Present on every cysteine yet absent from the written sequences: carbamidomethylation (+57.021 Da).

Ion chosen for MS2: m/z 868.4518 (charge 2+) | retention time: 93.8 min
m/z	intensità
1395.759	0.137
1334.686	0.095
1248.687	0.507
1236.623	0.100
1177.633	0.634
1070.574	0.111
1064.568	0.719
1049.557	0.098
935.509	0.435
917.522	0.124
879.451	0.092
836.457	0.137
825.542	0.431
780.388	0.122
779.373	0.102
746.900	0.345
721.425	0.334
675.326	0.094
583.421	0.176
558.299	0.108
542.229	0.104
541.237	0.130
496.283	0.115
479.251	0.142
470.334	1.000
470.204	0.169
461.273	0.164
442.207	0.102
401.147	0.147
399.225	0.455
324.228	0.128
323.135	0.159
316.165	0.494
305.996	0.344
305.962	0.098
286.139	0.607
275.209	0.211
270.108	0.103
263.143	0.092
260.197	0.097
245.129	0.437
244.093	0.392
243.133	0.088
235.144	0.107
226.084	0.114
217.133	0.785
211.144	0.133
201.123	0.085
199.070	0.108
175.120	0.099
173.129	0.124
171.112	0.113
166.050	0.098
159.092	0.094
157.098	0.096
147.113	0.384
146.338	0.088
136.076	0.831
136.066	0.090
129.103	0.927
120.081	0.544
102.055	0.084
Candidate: ENPFALEVDFLADKK
Reliability: 99%
Alternative assignments: n/a
Theoretical neutral mass: 1734.8829 Da | From protein: DNA-directed RNA polymerase subunit beta' (rpoC, Q18CF3) | Protein positions: 576-590 | Protein's organism: Clostridioides difficile | Observed mass: 1734.889 Da
Fragment annotation: 102.06 a1, 120.08 immonium F, 129.10 y1-H2O, 147.11 y1, 226.08 b2-H2O, 244.09 b2, 275.21 y2, 316.17 int. PFA, 323.14 b3-H2O, 461.27 y4, 470.20 b4-H2O, 541.24 b5-H2O, 542.23 b5-NH3, 721.43 y6, 746.90 y13(2+), 836.46 y7, 917.52 y8-H2O, 935.51 y8, 1064.57 y9, 1177.63 y10, 1248.69 y11, 1395.76 y12

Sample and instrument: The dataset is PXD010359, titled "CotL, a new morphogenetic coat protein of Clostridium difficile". The sample was prepared from Clostridioides difficile 630. Digest: trypsin. Data were collected with HCD fragmentation on Q Exactive HF.